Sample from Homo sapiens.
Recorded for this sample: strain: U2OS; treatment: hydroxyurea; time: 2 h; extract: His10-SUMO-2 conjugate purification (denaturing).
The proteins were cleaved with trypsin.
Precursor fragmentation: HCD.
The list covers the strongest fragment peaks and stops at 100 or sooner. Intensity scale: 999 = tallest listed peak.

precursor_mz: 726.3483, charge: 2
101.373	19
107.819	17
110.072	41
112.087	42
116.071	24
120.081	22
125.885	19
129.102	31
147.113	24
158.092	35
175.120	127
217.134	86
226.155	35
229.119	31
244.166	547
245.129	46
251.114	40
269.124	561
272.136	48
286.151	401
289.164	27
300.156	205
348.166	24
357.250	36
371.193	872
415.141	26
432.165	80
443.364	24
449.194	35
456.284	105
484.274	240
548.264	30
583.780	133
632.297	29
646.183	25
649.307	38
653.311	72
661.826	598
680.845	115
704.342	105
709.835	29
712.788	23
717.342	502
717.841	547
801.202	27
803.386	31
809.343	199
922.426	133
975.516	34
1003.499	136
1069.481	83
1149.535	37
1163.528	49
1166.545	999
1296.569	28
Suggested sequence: ERPFIC[Carbamidomethyl]TVC[Carbamidomethyl]NR (confidence 0.99)
Molecular formula: C60H98N20O18S2 | Calculated monoisotopic mass: 1450.6809 Da | Precursor error: +0.8 ppm | Bonds covered: 10 of 10
Peaks accounted for:
imm(R-NH3)	112.087
imm(F)	120.081
y(1)-NH3	158.092
y(1)	175.120
internal-PF-CO	217.134
internal-PF	245.129
b(2)-NH3	269.124
y(2)-NH3	272.136
b(2)	286.151
y(2)	289.164
y(3)-NH3	432.165
y(3)	449.194
y(4)	548.264
y(9) 2+	583.780
y(5)	649.307
y(10)-NH3 2+	653.311
y(10) 2+	661.826
prec-H2O 2+	717.342
prec-NH3 2+	717.841
b(6)	803.386
y(6)	809.343
y(7)	922.426
b(8)	1003.499
y(8)	1069.481
y(9)-NH3	1149.535
b(9)	1163.528
y(9)	1166.545